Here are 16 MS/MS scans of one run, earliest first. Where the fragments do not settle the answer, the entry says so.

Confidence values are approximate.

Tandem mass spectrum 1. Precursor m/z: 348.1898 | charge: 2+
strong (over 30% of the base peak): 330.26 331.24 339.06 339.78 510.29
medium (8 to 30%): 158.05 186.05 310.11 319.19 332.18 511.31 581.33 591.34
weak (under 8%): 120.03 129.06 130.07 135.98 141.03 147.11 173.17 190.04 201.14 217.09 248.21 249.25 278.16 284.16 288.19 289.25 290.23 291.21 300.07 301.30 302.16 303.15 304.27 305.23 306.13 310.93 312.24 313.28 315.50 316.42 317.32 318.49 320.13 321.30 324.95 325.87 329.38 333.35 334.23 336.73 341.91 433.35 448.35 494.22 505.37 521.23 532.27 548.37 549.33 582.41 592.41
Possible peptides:
1. GGAYVTK	uncertain
Peak labels: y1-H2O (129.06) | y1-NH3 (130.07) | imm. Y (135.98) | y1 (147.11) | a3 (158.05) | b3 (186.05) | y2 (248.21) | p-H2O++ (339.06) | y4 (510.29) | y4 isotope (511.31) | y5 (581.33) | y5 isotope (582.41)

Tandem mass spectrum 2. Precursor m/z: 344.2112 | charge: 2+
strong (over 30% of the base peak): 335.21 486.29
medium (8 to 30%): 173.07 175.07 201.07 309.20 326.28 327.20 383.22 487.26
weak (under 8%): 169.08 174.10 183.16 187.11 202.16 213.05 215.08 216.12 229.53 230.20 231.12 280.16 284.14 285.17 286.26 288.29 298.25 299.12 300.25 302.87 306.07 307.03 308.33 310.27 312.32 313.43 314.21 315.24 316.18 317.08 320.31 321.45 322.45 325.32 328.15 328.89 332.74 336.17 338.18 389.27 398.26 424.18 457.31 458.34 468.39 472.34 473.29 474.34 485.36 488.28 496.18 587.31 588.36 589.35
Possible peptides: unassigned

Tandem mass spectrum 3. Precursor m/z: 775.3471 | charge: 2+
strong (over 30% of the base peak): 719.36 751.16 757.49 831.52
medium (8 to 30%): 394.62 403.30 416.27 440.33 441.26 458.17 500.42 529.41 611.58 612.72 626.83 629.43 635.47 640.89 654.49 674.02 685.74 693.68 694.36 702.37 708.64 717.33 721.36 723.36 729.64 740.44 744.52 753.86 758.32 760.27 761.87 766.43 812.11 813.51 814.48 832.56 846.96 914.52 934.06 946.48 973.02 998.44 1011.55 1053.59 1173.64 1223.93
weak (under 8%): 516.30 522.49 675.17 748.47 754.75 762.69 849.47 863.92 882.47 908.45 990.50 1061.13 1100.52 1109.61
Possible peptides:
1. YYNYDPKNDTEK	probable
Modifications: none
Intensity explained: 26%
Peak labels: y7++ (416.27) | b5-NH3 or b11++ (702.37) | b5 (719.36) | p-H2O++ (766.43) | y7-H2O (813.51) | y7-H2O isotope (814.48) | y7 (831.52) | y7 isotope (832.56) | y8 (946.48) | y9 (1109.61) | b9 (1173.64)

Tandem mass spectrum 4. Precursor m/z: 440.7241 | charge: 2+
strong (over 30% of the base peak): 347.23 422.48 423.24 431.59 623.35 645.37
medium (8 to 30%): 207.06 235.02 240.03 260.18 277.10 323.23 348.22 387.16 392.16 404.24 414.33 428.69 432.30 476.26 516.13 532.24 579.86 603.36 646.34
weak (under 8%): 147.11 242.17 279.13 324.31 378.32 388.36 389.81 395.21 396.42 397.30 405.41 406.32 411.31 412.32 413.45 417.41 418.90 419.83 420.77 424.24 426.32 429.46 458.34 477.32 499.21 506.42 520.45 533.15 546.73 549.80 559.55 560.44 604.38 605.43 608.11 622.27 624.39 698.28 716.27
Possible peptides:
1. EQFESLK	probable
Modifications: none
Intensity explained: 38%
Peak labels: y1 (147.11) | b2-H2O (240.03) | y2-H2O (242.17) | y2 (260.18) | y3 (347.23) | b3-H2O (387.16) | p-H2O++ (431.59) | y4-H2O (458.34) | y4 (476.26) | y4 isotope (477.32) | b4-H2O (516.13) | b5-H2O (603.36) | b5-H2O isotope (604.38) | y5 (623.35) | y5 isotope (624.39) | b6-H2O (716.27)

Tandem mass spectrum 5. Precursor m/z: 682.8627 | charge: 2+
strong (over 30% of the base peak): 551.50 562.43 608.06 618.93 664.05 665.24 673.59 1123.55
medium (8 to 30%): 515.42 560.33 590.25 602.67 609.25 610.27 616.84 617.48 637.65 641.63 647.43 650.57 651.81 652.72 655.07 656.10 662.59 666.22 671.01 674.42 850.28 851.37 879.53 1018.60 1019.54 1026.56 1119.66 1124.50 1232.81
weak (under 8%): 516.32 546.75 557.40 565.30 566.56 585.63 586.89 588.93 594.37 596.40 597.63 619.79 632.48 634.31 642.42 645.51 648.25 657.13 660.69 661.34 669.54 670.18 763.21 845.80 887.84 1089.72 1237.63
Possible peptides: no reliable match

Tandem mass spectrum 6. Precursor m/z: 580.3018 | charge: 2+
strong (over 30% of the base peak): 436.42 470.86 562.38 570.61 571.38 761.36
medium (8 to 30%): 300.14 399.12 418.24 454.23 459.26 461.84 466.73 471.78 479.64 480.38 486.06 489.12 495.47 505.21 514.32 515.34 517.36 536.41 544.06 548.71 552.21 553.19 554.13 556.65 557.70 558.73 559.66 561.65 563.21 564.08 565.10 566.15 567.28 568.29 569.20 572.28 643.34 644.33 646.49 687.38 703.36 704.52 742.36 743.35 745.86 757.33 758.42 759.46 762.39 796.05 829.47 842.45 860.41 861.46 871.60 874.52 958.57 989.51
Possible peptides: not identified

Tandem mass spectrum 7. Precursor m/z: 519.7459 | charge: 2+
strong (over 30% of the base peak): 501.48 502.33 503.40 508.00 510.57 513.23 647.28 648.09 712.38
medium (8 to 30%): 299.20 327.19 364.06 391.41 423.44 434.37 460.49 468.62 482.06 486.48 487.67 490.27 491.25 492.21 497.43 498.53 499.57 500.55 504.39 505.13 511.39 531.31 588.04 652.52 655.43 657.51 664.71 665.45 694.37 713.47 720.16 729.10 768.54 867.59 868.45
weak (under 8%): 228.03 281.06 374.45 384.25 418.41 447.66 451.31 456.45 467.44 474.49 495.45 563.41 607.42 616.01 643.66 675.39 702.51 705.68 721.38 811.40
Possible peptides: no confident match

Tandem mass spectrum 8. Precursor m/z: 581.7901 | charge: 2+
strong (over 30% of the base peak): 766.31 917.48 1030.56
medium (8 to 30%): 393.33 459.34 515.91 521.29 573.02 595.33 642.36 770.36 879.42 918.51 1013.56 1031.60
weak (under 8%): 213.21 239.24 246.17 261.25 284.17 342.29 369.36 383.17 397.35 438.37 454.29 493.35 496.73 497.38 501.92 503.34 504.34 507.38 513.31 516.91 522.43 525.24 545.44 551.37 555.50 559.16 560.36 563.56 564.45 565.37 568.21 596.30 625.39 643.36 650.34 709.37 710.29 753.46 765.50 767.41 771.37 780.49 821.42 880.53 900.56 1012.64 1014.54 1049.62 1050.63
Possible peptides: unidentified

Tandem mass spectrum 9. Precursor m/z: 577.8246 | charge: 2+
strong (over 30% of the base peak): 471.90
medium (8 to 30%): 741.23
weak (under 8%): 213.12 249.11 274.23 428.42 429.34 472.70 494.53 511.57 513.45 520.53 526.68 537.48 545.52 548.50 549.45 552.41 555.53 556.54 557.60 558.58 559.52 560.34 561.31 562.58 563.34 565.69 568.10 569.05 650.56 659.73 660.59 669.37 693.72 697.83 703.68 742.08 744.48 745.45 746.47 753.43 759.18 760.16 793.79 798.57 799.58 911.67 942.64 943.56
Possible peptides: no confident match

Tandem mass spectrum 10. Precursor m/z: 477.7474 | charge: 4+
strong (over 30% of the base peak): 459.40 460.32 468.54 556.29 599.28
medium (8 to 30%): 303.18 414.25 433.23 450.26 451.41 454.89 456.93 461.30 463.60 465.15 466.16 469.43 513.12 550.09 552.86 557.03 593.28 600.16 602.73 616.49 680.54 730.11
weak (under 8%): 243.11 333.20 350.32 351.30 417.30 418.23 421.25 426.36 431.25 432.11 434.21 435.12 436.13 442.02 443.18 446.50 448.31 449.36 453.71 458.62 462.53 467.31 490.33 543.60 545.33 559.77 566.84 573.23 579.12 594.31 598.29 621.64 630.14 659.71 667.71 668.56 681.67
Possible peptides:
1. LEEFREIRDGNVFQR	probable
Modifications: none
Intensity explained: 41%
Peak labels: b2 (243.11) | y2 (303.18) | y3-NH3 (433.23) | y3 (450.26) | b7++ (459.40) | y12+++ (513.12) | y9++ (552.86) | y13+++ (556.29) | y14+++ (599.28) | b11++ (680.54) | b12++ (730.11)

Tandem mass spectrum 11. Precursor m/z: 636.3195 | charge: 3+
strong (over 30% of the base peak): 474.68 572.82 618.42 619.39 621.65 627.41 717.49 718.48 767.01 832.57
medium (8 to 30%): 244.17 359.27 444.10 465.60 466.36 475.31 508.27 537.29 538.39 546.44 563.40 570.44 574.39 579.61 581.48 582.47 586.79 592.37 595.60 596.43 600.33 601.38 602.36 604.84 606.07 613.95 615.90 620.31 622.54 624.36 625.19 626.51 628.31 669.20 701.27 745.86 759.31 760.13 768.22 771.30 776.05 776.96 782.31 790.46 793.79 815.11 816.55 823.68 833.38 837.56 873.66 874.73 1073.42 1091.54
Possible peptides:
1. ELEKM(+15.99)EEEGVFNVLPK	probable
Modifications: oxidation on M5
Intensity explained: 28%
Peak labels: y2 (244.17) | b9++ (546.44) | y5 (570.44) | y6 (717.49) | y6 isotope (718.48) | b13-H2O++ (767.01) | b13++ (776.05) | y7 (816.55) | b14++ (832.57) | y8 (873.66) | y8 isotope (874.73) | b9 (1091.54)

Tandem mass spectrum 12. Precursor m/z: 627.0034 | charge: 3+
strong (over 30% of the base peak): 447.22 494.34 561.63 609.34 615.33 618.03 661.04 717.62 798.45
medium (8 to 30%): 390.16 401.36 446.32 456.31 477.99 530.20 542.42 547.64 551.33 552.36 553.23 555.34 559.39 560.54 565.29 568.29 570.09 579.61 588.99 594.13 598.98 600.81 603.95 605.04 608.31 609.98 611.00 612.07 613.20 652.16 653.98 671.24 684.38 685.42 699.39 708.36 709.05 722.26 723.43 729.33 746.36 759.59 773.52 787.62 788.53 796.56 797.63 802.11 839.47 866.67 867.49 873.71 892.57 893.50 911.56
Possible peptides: not identified

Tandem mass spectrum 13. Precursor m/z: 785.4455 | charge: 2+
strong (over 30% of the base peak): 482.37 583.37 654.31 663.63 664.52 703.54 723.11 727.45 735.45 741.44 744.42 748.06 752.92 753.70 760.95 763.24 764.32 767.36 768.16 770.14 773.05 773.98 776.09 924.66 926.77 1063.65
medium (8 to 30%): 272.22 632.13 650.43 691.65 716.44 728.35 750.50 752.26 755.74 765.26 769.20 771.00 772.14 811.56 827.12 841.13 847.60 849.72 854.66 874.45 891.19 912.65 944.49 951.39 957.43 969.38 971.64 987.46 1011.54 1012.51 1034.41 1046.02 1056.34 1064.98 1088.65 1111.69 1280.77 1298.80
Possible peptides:
1. STVDVLTLSATPIPR	probable
Modifications: none
Intensity explained: 20%
Peak labels: y2 (272.22) | y4 (482.37) | y5 (583.37) | y6 (654.31) | y13++ (691.65) | b7 (716.44) | y7 (741.44) | b8-H2O (811.56) | y8 (854.66) | b10 (987.46) | b11 (1088.65) | b13-H2O (1280.77) | b13 (1298.80)

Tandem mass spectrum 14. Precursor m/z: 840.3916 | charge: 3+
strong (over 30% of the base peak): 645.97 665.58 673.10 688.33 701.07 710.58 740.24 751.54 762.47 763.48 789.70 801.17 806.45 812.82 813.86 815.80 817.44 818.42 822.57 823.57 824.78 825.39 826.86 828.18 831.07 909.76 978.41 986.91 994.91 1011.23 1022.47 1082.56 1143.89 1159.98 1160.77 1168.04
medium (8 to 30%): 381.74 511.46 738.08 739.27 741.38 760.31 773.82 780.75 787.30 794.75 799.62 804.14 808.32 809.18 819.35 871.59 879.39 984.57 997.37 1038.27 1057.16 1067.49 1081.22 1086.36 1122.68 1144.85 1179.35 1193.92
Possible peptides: no peptide assigned

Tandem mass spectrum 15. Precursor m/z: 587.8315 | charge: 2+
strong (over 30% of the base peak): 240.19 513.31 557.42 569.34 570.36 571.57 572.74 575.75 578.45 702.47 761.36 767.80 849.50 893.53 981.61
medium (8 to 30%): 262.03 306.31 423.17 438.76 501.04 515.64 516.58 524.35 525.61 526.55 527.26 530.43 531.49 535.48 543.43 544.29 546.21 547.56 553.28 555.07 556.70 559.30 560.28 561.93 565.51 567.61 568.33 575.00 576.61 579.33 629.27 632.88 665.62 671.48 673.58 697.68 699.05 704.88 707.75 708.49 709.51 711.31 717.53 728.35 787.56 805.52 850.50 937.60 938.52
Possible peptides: no peptide assigned

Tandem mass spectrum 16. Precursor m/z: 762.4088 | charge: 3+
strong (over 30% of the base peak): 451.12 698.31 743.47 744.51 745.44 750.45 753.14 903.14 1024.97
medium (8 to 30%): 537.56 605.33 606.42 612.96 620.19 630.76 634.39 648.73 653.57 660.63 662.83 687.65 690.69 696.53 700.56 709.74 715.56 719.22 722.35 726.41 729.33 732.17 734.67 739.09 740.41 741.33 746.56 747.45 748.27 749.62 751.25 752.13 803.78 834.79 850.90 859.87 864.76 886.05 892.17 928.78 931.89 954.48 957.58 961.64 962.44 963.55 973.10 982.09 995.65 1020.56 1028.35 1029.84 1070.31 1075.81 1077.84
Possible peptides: unknown

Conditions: The sample was sourced from Clostridioides difficile 050-P50-2011. Sample conditions: material: cells (cytoplasmic proteome); genotype: wild type; treatment: low iron; dose: 0.2 µM iron; time: exponential growth phase; medium: Clostridium difficile minimal medium (CDMM). Digestion enzyme: trypsin. The instrument was LTQ Orbitrap Elite, and the fragmentation method was CID. Expect fragment mass errors of up to 0.5 m/z.